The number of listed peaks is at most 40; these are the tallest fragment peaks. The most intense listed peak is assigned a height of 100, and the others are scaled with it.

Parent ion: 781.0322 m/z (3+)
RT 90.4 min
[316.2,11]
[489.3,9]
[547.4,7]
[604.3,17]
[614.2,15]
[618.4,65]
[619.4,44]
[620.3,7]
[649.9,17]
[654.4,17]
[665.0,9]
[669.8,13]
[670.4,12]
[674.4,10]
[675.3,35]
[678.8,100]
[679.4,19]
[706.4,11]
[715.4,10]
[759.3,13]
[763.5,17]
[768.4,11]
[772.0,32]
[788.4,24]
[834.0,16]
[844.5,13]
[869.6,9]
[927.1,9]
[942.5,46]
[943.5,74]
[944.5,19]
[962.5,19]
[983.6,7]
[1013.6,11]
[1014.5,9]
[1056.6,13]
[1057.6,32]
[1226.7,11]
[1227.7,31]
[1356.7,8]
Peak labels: [(489.3, "y4"), (604.3, "y5 +D"), (675.3, "y6 +A"), (788.4, "y7 +I"), (844.5, "y16²⁺"), (654.4, "b6"), (834.0, "b16²⁺"), (869.6, "b17²⁺ +A"), (927.1, "b18²⁺ +D"), (983.6, "b19²⁺ +I"), (962.5, "b10-H2O"), (768.4, "b15-H2O²⁺")]
Plausible peptides: {"GEKPELPDGGDDDDIIADISNR": "90%"}
Formula: C96H153N27O41; Calculated mass: 2340.0717 Da; Error: +1.3 ppm; Protein: Scinderin (SCIN, Q9Y6U3); Species: Homo sapiens; Measured neutral mass: 2340.075 Da; Termini: one end was not made by the enzyme; Residues whose order the peaks leave open: G1-L6, P7-I15, S20-R22

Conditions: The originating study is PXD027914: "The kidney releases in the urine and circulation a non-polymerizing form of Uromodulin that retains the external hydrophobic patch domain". In terms of species, the sample is from Homo sapiens. Sample conditions: method: Orbitrap Fusion Lumos, chymotrypsin digest, CID. The sample was digested using chymotrypsin. Fragmentation mode: CID. Expect fragment mass errors of up to 0.5 m/z.